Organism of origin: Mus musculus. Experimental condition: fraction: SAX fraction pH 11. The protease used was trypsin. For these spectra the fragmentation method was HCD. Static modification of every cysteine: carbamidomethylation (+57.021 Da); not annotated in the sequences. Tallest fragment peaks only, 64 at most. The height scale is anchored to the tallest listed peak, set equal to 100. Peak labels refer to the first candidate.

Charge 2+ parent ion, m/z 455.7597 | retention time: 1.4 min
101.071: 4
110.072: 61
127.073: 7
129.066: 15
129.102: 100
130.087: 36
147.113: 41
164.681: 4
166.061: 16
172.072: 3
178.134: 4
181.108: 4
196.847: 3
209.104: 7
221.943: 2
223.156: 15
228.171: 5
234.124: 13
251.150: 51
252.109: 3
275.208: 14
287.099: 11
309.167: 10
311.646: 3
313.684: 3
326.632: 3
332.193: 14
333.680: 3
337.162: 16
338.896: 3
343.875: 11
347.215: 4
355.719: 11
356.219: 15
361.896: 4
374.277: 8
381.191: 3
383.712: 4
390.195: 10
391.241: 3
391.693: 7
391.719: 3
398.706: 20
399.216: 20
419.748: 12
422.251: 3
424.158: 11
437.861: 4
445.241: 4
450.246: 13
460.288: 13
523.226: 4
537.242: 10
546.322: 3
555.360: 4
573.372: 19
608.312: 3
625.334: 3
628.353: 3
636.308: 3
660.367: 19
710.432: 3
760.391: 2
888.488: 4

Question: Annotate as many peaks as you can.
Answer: 147.113 = y1 +K | 275.208 = y2 +K | 374.277 = y3 +V | 546.322 = y5 +GD | 660.367 = y6 +N | 399.216 = y7++ +H | 251.150 = b2 +LH | 537.242 = b5 +NGD | 636.308 = b6 +V | 129.102 = y1-H2O | 130.087 = y1-NH3 | 223.156 = a2 | 608.312 = a6 | 287.099 = int NGD | 424.158 = int HNGD | 110.072 = immonium H

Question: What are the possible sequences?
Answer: LHNGDVKK - almost certain, 99%
Likely interfering peptide: AGAHLKGGAK, charge 2, m/z 455.27; its peaks: 129.066 = b2 | 332.193 = y4 | 337.162 = b4 | 450.246 = b5 | 460.288 = y5 | 573.372 = y6 | 710.432 = y7